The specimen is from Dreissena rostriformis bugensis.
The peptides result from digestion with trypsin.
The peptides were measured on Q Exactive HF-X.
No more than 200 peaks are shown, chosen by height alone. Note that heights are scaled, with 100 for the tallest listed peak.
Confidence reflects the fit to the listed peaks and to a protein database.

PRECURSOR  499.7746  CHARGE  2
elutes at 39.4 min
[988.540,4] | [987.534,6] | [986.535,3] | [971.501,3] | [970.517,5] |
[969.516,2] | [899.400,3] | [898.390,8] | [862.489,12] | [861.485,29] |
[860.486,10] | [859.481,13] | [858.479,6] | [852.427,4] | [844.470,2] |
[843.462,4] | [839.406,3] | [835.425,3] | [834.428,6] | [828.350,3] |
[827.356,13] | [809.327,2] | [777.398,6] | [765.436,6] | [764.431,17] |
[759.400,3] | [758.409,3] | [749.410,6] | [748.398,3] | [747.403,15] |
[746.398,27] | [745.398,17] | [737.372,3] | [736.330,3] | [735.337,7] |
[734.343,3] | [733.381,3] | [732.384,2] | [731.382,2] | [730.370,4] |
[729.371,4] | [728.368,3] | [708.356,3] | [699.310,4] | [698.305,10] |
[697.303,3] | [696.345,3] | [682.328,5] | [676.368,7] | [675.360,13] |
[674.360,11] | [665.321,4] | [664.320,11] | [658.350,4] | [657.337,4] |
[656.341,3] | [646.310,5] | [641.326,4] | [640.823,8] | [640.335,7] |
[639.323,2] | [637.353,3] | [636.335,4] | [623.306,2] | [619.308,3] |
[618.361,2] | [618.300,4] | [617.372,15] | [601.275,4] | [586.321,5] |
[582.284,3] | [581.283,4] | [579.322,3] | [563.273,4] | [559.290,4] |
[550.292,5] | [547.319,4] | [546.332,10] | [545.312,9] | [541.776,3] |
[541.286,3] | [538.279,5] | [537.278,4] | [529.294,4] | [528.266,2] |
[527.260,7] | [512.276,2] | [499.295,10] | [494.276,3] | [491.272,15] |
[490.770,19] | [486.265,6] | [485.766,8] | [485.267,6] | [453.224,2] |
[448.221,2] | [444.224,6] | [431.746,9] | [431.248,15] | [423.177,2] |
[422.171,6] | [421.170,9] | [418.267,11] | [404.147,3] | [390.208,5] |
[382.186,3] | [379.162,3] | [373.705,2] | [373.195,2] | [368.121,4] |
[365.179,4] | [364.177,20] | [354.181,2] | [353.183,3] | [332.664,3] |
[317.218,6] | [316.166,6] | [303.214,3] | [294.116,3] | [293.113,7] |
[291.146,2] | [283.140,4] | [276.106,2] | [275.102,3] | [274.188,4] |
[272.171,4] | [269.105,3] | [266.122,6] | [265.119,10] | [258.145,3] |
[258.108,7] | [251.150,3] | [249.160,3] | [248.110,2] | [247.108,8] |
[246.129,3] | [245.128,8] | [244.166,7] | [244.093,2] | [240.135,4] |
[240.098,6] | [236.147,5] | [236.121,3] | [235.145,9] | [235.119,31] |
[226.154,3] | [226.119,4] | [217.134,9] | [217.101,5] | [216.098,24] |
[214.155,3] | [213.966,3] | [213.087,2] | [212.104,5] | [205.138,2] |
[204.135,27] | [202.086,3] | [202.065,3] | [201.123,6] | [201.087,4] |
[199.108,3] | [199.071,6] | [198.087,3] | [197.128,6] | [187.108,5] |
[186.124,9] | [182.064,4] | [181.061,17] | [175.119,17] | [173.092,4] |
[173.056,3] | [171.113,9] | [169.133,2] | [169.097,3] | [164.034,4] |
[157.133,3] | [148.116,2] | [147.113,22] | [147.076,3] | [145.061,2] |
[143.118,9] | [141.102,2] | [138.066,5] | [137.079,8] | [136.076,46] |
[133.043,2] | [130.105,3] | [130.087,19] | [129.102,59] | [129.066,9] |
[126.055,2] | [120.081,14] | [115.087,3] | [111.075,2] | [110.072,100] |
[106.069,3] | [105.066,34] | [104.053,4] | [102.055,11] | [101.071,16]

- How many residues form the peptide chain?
  A total of 9 residues.

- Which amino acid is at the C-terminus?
  K = lysine.

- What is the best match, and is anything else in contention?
  1. HPFAQTLGK	confident

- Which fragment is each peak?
  101.07 imm. Q | 110.07 imm. H | 111.08 imm. H isotope | 120.08 imm. F | 129.10 y1-H2O | 130.09 y1-NH3 | 130.11 y1-H2O isotope | 147.11 y1 | 148.12 y1 isotope | 186.12 y2-H2O | 187.11 y2-NH3 | 201.12 y4-NH3++ | 204.14 y2 | 205.14 y2 isotope | 235.12 b2 | 236.12 b2 isotope | 291.15 b5++ | 316.17 internal-PFA | 317.22 y3 | 332.66 b6-H2O++ | 364.18 b3-H2O | 365.18 b3-H2O isotope | 382.19 b3 | 418.27 y4 | 431.25 y8++ | 431.75 y8++ isotope | 444.22 internal-PFAQ | 448.22 internal-FAQT | 453.22 b4 | 490.77 precursor-H2O++ | 491.27 precursor-H2O++ isotope | 529.29 y5-NH3 | 546.33 y5 | 563.27 b5-H2O | 581.28 b5 | 582.28 b5 isotope | 664.32 b6-H2O | 665.32 b6-H2O isotope | 682.33 b6 | 764.43 y7 | 765.44 y7 isotope | 777.40 b7-H2O | 834.43 b8-H2O | 835.43 b8-H2O isotope | 852.43 b8 | 861.49 y8 | 862.49 y8 isotope
Probably mixed in: SQYEQLAEQNRK (3+), giving 216.10 b2 | 303.21 y2 | 379.16 b3 | 545.31 y4 | 674.36 y5 | 745.40 y6 | 858.48 y7 | 986.54 y8